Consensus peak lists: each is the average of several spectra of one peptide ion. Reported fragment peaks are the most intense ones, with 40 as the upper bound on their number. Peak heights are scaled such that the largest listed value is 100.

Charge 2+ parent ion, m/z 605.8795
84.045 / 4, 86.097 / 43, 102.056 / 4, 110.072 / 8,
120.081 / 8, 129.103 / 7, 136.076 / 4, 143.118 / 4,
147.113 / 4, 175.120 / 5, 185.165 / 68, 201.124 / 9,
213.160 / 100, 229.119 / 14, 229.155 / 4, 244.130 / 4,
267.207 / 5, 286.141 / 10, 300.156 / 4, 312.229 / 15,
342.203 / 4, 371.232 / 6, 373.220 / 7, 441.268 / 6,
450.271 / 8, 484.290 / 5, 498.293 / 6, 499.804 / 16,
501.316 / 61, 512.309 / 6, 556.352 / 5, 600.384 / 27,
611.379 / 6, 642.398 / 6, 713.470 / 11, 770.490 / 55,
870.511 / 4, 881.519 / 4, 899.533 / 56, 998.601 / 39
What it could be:
1. VLVEGLVPTRK, 0.99
Mods: none; Monoisotopic mass: 1209.7445 Da; Backbone bonds with an ion: 8 of 10; Protein match: Phosphate acetyltransferase (pta, P0A9M8); Organism: Escherichia coli
Peak assignments: 213.160 is b2, 185.165 is a2, 501.316 is y4, 899.533 is y8, 770.490 is y7, 86.097 is imm L/I, 998.601 is y9, 600.384 is y5, 499.804 is y9^2+, 312.229 is b3, 229.119 is int(VE), 713.470 is y6, 286.141 is int(VEG), 201.124 is int(VE-CO), 450.271 is y8^2+, 129.103 is y1-H2O, 441.268 is b4, 611.379 is b6, 498.293 is b5, 556.352 is y10^2+, 484.290 is y4-NH3, 300.156 is int(EGL), 342.203 is int(LVE), 881.519 is y8-H2O, 147.113 is y1, 102.056 is imm E, 84.045 is imm E-H2O

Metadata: Taxon: Escherichia coli. Ions fragmented via HCD.